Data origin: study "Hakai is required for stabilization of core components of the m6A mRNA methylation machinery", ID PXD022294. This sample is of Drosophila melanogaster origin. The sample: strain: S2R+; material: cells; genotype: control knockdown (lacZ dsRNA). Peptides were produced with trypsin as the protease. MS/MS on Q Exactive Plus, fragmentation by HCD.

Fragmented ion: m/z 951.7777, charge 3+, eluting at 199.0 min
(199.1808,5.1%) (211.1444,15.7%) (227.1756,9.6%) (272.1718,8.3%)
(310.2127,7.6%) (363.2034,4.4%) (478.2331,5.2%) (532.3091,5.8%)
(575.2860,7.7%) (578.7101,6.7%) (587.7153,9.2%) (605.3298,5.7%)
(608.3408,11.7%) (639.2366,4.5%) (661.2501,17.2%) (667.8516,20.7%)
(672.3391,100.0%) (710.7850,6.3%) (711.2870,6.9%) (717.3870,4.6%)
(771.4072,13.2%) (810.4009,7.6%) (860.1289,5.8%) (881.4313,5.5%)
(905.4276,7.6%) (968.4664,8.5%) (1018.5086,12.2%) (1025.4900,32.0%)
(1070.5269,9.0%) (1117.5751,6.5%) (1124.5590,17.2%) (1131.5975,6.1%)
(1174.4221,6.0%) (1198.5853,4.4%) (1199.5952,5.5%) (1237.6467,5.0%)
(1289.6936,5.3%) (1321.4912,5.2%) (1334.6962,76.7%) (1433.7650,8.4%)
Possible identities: {"SPVTYESQTQFVVPLVGSAYDQSVAK with an iron(III) ion in place of three protons (+52.911 Da); the site is not settled": "possible"}
Identified fragments: [(532.3091, "y5"), (810.4009, "y7 +YD"), (881.4313, "y8 +A"), (968.4664, "y9 +S"), (1025.4900, "y10 +G"), (1124.5590, "y11 +V"), (1237.6467, "y12 +L"), (1334.6962, "y13 +P"), (667.8516, "y13^2+"), (1433.7650, "y14 +V"), (717.3870, "y14^2+"), (1174.4221, "b10"), (1321.4912, "b11 +F"), (310.2127, "VPL internal")]